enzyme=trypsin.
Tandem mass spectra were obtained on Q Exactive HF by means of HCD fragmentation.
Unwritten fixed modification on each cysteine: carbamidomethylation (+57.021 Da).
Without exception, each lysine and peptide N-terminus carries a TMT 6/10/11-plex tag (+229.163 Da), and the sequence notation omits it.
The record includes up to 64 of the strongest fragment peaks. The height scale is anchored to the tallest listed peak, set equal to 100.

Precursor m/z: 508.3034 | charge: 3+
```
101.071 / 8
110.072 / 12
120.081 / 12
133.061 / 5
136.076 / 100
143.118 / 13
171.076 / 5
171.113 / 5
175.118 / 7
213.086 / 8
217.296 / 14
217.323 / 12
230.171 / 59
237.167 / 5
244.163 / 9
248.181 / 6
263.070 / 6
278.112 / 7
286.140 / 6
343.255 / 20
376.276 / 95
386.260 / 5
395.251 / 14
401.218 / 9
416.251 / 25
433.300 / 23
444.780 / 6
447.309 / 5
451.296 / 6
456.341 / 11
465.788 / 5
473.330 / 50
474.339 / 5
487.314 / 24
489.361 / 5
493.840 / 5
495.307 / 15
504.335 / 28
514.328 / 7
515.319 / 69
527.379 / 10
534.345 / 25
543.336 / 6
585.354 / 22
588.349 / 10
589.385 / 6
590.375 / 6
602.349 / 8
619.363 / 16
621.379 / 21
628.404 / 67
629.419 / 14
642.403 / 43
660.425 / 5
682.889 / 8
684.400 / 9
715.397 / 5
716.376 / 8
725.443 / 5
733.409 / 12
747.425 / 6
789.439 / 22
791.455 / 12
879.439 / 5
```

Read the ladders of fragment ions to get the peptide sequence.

For precursor m/z 508.3034 and charge 3+: neutral mass 1521.888 Da.

Here is the y series, read from the C-terminus and starting from water plus a proton (19.018):
y1 376.276: +357.258 = K(+229.16)
y2 433.300: +57.024 = G
y3 534.345: +101.045 = T
y4 621.379: +87.034 = S
What is left from the last y ion to MH+: 901.52 = a gap (residues unknown)

From the N-terminus, the b series, with one proton (1.007) as its origin:
b1 343.255: +342.248 = L/I with the terminal +229.16
b2 456.341: +113.086 = L/I
b3 527.379: +71.038 = A
b4 642.403: +115.024 = D
b5 789.439: +147.036 = M(+15.99)

b 789.439 plus y 621.379 differs from the neutral mass plus two protons by 113.08 = L/I

So the match is LLADM[Oxidation]LSTGK, and its mass works out to 1521.884 Da. The mass differences alone cannot distinguish L from I.

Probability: 99%
Identified fragments: whole tag (230.171); b1 (343.255); y1 (376.276); y2 (433.300); b2 (456.341); b3 (527.379); y3 (534.345); y4 (621.379); b4 (642.403); b5-CH4SO (725.443); b5 (789.439)